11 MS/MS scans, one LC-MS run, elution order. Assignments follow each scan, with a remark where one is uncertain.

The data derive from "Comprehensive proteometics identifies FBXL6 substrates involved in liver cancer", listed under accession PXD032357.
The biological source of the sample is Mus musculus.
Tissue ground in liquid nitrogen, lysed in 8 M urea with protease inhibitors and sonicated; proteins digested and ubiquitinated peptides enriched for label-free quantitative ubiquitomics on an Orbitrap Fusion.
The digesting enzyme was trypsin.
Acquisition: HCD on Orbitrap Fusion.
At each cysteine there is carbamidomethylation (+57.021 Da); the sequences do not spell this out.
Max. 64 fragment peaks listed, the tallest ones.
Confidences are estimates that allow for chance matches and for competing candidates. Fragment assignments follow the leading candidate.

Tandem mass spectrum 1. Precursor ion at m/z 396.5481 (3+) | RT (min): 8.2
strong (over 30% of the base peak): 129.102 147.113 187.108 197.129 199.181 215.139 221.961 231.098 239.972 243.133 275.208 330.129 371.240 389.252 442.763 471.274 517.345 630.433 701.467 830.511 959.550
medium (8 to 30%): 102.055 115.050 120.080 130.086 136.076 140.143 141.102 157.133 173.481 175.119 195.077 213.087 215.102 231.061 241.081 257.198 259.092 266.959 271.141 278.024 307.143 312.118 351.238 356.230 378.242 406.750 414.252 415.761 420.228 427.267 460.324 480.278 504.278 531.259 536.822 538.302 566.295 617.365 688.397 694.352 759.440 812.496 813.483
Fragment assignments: y1-H2O at 129.10 | y1-NH3 at 130.09 | y1 at 147.11 | a2 at 187.11 | b2 at 215.10 | b3-H2O at 312.12 | b3 at 330.13 | y2-H2O at 371.24 | y2 at 389.25 | y3 at 504.28 | y4 at 617.37 | y5 at 688.40 | y6 at 759.44
First choice: VDDVAALDK[GG]K
Chance of being right: 99%
Mass error: +2.6 ppm
Taxon: Mus musculus
Order taken from the database: V1-D2

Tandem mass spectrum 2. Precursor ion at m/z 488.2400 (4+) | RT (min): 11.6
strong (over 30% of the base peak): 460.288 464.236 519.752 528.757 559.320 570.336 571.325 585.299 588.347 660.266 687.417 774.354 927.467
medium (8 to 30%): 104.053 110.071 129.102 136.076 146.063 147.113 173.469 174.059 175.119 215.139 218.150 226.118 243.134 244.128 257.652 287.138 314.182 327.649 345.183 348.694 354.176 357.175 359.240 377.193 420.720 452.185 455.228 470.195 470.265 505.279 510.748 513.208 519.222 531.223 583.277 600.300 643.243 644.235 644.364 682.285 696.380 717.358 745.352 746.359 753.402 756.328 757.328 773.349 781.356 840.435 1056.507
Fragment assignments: imm M at 104.05 | imm H at 110.07 | imm Y at 136.08 | y1 at 175.12 | y6^2+ at 348.69 | y3 at 359.24 | y8^2+ at 420.72 | y9-H2O^2+ at 455.23 | y9^2+ at 464.24 | int. K[GG]YV at 505.28 | b3 at 519.22 | y10-H2O^2+ at 519.75 | y10^2+ at 528.76 | y5 at 559.32 | y11^2+ at 585.30 | b4 at 682.29 | y6 at 696.38 | b5-CH4SO at 717.36 | y7 at 753.40 | b5 at 781.36 | y8 at 840.44 | y9 at 927.47 | y10 at 1056.51
First choice: M[Oxidation]EK[GG]YVIESSGHAELAR
Chance of being right: 99%
Mass error: -0.2 ppm
Taxon: Mus musculus
Order taken from the database: M1-K3, A12-E13, L14-A15

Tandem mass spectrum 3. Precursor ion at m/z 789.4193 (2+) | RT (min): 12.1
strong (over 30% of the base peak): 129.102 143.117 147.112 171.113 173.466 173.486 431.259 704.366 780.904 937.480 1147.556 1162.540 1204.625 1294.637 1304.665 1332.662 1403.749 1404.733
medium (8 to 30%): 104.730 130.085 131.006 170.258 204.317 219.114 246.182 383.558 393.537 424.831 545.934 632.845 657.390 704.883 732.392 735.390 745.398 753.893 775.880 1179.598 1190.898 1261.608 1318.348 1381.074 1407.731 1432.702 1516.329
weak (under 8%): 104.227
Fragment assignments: none made
First choice: no confident match

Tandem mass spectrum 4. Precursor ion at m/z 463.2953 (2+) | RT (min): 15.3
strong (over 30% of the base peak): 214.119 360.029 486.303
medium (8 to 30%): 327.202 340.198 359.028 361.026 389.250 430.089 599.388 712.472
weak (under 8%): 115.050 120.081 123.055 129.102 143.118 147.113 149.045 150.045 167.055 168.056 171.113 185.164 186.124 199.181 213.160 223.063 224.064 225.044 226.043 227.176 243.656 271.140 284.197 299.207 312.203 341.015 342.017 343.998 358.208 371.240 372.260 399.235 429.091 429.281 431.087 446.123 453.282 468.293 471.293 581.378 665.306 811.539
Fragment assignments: none made
First choice: not identified

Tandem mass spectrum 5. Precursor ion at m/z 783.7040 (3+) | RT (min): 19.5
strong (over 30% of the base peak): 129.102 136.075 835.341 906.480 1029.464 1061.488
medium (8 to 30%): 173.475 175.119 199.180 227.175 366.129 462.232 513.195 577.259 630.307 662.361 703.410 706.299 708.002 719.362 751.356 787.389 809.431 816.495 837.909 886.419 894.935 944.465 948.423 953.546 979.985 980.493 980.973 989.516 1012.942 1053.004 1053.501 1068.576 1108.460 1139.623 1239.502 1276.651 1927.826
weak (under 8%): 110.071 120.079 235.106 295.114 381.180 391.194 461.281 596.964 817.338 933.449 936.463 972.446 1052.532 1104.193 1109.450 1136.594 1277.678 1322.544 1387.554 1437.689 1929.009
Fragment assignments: y1 at 175.12 | int. PPAD at 381.18 | y3 at 391.19 | y4 at 462.23 | y5 at 577.26 | b7-H2O at 703.41 | y6 at 706.30 | y7-H2O at 817.34 | y7 at 835.34 | y8 at 948.42 | y16^2+ at 1012.94 | y9 at 1108.46 | y10 at 1239.50 | y11-CH4SO at 1322.54 | y15 at 1927.83
First choice: KVPPADLK[GG]M[Oxidation]MCLEEDASER
Chance of being right: 90%
Other possibilities: KVPPADLK[GG]MM[Oxidation]CLEEDASER (5%)
Too few site-determining ions to place the modification firmly.
Mass error: +3.9 ppm
Taxon: Mus musculus
Order taken from the database: K1-P3, A5-M9, S17-E18

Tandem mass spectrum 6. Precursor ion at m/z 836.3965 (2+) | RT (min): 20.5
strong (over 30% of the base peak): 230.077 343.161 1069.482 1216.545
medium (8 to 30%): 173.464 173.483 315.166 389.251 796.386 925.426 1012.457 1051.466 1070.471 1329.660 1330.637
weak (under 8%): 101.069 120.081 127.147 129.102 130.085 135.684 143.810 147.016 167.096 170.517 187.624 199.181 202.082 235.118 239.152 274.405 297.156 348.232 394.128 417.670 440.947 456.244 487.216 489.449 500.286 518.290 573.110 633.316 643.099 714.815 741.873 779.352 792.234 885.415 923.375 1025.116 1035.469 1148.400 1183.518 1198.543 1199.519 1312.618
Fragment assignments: imm F at 120.08 | y1-H2O at 129.10 | y1-NH3 at 130.09 | a2 at 202.08 | b2 at 230.08 | a3 at 315.17 | b3 at 343.16 | y2 at 389.25 | b4 at 456.24 | int. DEK[GG] at 487.22 | y3-H2O at 500.29 | y3 at 518.29 | y4 at 633.32 | y5-NH3 at 779.35 | y5 at 796.39 | y6 at 925.43 | y7 at 1012.46 | y8-H2O at 1051.47 | y8 at 1069.48 | y9-H2O at 1198.54 | y9-NH3 at 1199.52 | y9 at 1216.55 | y10-NH3 at 1312.62
First choice: DNILFGSEYDEK[GG]K
Chance of being right: 99%
Mass error: -0.2 ppm
Order taken from the database: D1-N2, K12-K13

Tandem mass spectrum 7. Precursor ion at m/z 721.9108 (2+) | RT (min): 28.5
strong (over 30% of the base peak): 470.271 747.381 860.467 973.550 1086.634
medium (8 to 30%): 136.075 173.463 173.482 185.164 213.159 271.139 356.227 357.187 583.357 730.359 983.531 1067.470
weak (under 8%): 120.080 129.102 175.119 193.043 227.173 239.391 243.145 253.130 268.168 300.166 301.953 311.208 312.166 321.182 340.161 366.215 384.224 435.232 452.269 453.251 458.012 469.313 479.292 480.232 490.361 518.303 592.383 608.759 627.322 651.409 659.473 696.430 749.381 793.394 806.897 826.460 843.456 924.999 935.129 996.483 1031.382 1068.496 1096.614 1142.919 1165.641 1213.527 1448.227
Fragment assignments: y1 at 175.12 | int. LPG at 268.17 | b2-NH3 at 340.16 | int. K[GG]L at 356.23 | b2 at 357.19 | int. K[GG]LI at 469.31 | b3 at 470.27 | b4 at 583.36 | y7-NH3 at 730.36 | y7 at 747.38 | y8 at 860.47 | y9 at 973.55 | y10 at 1086.63
First choice: NK[GG]LILPGLMSSR
Chance of being right: 99%
Mass error: -0.3 ppm
Taxon: Mus musculus
Order taken from the database: N1-K2, P6-S11

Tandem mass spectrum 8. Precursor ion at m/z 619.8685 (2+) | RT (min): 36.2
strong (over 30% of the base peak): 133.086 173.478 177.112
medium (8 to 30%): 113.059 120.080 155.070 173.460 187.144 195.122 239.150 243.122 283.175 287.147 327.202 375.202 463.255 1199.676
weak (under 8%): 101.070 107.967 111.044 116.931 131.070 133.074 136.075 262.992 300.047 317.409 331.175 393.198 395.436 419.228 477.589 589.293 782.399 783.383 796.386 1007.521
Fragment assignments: none made
First choice: unknown

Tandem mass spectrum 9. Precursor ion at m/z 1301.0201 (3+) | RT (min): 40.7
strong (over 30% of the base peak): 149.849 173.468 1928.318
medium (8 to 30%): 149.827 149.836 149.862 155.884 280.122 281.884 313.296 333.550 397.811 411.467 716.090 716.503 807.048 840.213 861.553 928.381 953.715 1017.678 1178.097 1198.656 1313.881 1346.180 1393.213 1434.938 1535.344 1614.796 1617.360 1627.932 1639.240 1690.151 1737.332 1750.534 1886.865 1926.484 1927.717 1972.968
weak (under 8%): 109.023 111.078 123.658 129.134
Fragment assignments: none made
First choice: no reliable match

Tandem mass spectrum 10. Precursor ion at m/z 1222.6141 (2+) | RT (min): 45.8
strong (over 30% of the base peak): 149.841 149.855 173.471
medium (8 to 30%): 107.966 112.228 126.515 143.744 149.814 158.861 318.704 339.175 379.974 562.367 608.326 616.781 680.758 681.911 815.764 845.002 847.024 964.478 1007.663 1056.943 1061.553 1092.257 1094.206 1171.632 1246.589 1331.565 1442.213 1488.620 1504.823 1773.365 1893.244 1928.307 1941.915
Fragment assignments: none made
First choice: not identified

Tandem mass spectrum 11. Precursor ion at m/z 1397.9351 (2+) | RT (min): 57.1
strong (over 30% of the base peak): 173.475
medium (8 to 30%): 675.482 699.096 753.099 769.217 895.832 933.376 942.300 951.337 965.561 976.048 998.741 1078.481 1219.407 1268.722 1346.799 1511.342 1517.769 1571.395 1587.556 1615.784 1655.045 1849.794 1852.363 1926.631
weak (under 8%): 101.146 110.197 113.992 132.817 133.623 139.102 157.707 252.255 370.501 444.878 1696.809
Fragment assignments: none made
First choice: no confident match